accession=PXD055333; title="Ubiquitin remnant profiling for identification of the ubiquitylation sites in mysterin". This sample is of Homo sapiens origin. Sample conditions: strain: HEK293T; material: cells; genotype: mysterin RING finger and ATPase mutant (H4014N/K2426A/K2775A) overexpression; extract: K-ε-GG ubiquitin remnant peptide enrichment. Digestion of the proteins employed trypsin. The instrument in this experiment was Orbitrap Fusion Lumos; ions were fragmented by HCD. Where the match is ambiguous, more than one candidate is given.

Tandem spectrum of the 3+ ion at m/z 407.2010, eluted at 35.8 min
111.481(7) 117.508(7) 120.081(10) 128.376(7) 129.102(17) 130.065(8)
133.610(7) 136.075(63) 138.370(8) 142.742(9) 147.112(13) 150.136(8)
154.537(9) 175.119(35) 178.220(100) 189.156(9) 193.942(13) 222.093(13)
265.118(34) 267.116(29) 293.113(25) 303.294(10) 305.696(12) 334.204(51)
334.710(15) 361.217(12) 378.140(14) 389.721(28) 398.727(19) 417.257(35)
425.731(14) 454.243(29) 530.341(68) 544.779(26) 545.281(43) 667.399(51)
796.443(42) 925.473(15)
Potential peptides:
1. MYEEHLK[GG]R [99%]
Mods: a diglycine remnant of ubiquitin on K7 | Chemical formula: C52H82N16O16S | Share of listed intensity explained: 58% | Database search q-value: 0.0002 | Measured neutral mass: 1218.581 Da
What each peak is: {"immonium Y": 136.08, "y1": 175.12, "YE-CO internal": 265.12, "a2": 267.12, "YE internal": 293.11, "y4²⁺": 334.20, "y5-H2O²⁺": 389.72, "y5²⁺": 398.73, "y2": 417.26, "y6-H2O²⁺": 454.24, "y3": 530.34, "y7²⁺": 544.78, "y4": 667.40, "y5": 796.44}